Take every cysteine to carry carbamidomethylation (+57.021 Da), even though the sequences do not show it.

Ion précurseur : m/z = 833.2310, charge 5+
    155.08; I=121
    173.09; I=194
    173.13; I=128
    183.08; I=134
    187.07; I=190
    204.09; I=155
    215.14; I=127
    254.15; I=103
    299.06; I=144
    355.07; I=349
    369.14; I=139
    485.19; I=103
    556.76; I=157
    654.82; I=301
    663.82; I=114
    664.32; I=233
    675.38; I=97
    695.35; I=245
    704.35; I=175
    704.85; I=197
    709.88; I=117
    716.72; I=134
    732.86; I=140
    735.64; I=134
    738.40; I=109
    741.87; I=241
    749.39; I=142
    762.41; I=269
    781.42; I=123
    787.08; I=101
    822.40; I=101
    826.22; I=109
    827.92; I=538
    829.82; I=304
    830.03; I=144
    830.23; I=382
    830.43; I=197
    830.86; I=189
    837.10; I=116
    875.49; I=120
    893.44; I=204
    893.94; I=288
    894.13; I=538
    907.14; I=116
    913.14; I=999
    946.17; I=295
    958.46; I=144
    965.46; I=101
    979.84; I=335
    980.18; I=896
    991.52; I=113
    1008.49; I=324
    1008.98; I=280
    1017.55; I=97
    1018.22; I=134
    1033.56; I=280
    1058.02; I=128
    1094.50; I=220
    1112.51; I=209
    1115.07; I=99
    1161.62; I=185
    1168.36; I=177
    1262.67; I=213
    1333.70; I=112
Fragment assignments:
- 155.08: GP internal
- 173.09: a2
- 183.08: b2-H2O
- 187.07: GE internal
- 215.14: IT internal
- 254.15: VGP internal
- 369.14: b4-H2O
- 485.19: PEEE internal
- 556.76: b10 2+
- 654.82: b12-H2O 2+
- 663.82: b12 2+
- 675.38: y6
- 704.35: b13-H2O 2+
- 704.85: b13-H2O 2+ isotope
- 732.86: b14-H2O 2+
- 741.87: b14 2+
- 762.41: y7
- 827.92: y16 2+
- 829.82: precursor-NH3 5+
- 830.03: precursor-NH3 5+ isotope
- 830.23: precursor-NH3 5+ 2nd isotope
- 830.43: precursor-NH3 5+ 3rd isotope
- 875.49: y8
- 893.44: y17 2+
- 893.94: y17 2+ isotope
- 894.13: y25 3+
- 913.14: y26 3+
- 946.17: y27 3+
- 965.46: b9-H2O
- 979.84: y28 3+
- 980.18: y28 3+ isotope
- 1008.49: y19 2+
- 1017.55: y29 3+
- 1033.56: y10
- 1058.02: y20 2+
- 1094.50: b10-H2O
- 1112.51: b10
- 1161.62: y11
- 1262.67: y12
- 1333.70: y13
Sequence: EAGELKPEEEITVGPVQKLVTEMGTYATQSALSSSRPTK
How sure: 0.90
PTMs: none
Calculated mass: 4161.1151 Da
Error: +0.8 ppm
Intensity explained: 73%
Bond coverage: 16 of 38
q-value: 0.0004
Measured neutral mass: 4161.119 Da

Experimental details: The proteins had been digested by trypsin. The experiment used HCD for fragmentation.